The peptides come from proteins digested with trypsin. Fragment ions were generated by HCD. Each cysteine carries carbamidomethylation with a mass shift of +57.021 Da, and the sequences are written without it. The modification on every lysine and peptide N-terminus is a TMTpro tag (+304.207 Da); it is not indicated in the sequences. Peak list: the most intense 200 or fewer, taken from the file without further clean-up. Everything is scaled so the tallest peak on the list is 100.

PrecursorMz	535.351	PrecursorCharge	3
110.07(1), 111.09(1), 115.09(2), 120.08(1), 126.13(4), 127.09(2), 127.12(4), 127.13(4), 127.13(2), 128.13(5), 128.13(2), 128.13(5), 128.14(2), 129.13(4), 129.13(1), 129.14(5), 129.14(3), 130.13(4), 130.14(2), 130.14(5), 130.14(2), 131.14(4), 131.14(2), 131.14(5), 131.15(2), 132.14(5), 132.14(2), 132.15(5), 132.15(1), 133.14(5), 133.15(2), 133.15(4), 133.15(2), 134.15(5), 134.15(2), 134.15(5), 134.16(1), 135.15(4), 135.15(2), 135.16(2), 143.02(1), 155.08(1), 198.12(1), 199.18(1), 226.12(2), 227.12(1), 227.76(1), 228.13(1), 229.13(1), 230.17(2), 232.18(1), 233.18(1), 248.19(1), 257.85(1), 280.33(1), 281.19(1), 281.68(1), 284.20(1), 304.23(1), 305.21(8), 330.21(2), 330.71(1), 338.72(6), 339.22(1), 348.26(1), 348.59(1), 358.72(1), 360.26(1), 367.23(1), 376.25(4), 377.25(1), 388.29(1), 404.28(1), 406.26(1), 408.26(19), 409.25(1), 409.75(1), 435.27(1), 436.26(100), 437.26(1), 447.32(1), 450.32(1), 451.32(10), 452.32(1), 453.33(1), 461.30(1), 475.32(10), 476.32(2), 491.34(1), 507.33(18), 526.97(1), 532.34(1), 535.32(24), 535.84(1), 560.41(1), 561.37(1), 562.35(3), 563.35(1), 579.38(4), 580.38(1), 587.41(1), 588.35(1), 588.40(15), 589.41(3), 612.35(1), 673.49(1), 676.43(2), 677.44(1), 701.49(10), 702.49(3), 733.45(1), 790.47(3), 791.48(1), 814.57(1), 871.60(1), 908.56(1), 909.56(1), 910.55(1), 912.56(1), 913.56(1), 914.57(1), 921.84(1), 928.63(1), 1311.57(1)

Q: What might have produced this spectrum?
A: AVILIGGPQK
Conf.: 99%

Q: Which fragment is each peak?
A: tag reporter at 126.13; tag reporter at 127.12; tag reporter at 127.13; tag reporter at 127.13; tag reporter at 128.13; tag reporter at 128.13; tag reporter at 128.13; tag reporter at 128.14; tag reporter at 129.13; tag reporter at 129.13; tag reporter at 129.14; tag reporter at 129.14; tag reporter at 130.13; tag reporter at 130.14; tag reporter at 130.14; tag reporter at 130.14; tag reporter at 131.14; tag reporter at 131.14; tag reporter at 131.14; tag reporter at 131.15; tag reporter at 132.14; tag reporter at 132.14; tag reporter at 132.15; tag reporter at 132.15; tag reporter at 133.14; tag reporter at 133.15; tag reporter at 133.15; tag reporter at 133.15; tag reporter at 134.15; tag reporter at 134.15; tag reporter at 134.15; tag reporter at 134.16; tag reporter at 135.15; tag reporter at 135.15; tag reporter at 135.16; internal IGG at 228.13; y_2-NH3 2+ at 281.68; internal LIG at 284.20; tag ion at 305.21; y_3-NH3 2+ at 330.21; y_3-NH3 2+ isotope at 330.71; y_3 2+ at 338.72; y_3 2+ isotope at 339.22; a_1 at 348.26; y_4-NH3 2+ at 358.72; y_4 2+ at 367.23; b_1 at 376.25; b_1 isotope at 377.25; a_2 at 447.32; y_1 at 451.32; y_1 isotope at 452.32; y_1 2nd isotope at 453.33; b_2 at 475.32; b_2 isotope at 476.32; a_3 at 560.41; y_2-H2O at 561.37; y_2-NH3 at 562.35; y_2-NH3 isotope at 563.35; y_2 at 579.38; y_2 isotope at 580.38; b_3 at 588.40; b_3 isotope at 589.41; a_4 at 673.49; y_3 at 676.43; y_3 isotope at 677.44; b_4 at 701.49; b_4 isotope at 702.49; y_4 at 733.45; y_5 at 790.47; y_5 isotope at 791.48; b_5 at 814.57; b_6 at 871.60